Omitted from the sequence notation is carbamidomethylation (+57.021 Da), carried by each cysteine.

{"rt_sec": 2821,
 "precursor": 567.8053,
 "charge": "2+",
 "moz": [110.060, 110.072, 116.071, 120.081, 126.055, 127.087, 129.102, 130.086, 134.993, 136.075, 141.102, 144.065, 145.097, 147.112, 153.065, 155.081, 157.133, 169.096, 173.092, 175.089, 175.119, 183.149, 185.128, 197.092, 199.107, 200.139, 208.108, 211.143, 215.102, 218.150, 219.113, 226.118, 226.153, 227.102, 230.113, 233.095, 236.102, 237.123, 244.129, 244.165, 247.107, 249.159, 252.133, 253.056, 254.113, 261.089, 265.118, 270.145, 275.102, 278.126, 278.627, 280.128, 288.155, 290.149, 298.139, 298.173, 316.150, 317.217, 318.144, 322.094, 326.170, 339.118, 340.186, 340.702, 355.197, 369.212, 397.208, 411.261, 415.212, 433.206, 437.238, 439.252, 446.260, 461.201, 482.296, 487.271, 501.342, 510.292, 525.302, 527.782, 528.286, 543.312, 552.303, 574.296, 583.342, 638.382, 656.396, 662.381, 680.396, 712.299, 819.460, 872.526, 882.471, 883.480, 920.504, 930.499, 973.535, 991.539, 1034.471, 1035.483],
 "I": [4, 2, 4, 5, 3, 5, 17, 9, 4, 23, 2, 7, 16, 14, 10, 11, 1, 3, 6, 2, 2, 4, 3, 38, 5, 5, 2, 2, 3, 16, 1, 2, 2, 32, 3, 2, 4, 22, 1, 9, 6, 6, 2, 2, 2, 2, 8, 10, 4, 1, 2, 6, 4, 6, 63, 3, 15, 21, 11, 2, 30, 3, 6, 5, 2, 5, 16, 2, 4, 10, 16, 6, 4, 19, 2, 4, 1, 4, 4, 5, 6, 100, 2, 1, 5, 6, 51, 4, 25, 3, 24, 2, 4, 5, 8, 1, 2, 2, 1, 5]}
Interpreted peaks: y1 +K 147.112, y2 +A 218.150, y3 +V 317.217, y4 +E 446.260, y5 +P 543.312, y6 +L 656.396, y7 +Y 819.460, y8 +T 920.504, y9 +A 991.539, b1 +[+42.0106]-T 144.065, b2 +A 215.102, b3 +T 316.150, y1-18 129.102, y1-17 130.086, y2-18 200.139, y5-18 525.302, y6-18 638.382, y9-18 973.535, y9-18^2+ 487.271, b2-18 197.092, b3-18 298.139, b4-18 461.201, a1 116.071, a3 288.155, internal-AT-28 145.097, internal-AT-18 155.081, internal-AT 173.092, internal-LP-28 183.149, internal-PE-28 199.107, internal-LP 211.143, internal-PE 227.102, internal-TY-28 237.123, internal-TY-18 247.107, internal-TY 265.118, internal-PEV 326.170, internal-LPE 340.186, internal-PEVA 397.208, internal-LPEV 439.252, immonium Y 136.075
Call: [+42.0106]-TATYLPEVAK (confident, 99%)
Formula: C52H83N11O17
Theoretical neutral mass: 1133.5968 Da
Precursor error: -0.7 ppm
Matched intensity: 72%
Bonds covered: 9 of 9
Order not shown by the fragments: none

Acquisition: Origin (species): Homo sapiens. The digestion used trypsin. Fragmented by HCD.